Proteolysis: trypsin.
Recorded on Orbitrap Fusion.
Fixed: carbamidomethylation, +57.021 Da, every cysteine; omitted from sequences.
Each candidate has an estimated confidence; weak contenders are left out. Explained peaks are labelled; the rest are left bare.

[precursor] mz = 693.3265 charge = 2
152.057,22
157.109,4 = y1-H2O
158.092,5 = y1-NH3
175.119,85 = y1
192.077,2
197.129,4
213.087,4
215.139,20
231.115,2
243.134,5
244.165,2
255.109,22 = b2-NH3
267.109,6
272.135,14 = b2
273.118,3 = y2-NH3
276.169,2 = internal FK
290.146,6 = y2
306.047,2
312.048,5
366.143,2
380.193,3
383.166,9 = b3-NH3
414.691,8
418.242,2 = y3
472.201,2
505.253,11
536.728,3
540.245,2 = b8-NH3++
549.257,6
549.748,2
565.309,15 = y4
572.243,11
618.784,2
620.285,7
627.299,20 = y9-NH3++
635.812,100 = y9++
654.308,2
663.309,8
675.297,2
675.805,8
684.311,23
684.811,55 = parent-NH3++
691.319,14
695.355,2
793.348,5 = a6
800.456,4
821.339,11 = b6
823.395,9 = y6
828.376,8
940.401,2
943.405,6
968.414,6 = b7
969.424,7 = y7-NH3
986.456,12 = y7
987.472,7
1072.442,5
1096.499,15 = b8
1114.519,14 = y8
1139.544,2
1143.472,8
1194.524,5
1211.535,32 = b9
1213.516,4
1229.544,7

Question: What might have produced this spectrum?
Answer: DRQYEEFKDR
Confidence: 99%
Not ruled out: none

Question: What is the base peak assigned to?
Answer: The signal at m/z 635.812 corresponds to y9++, namely the last 9 residues (RQYEEFKDR), charge 2+.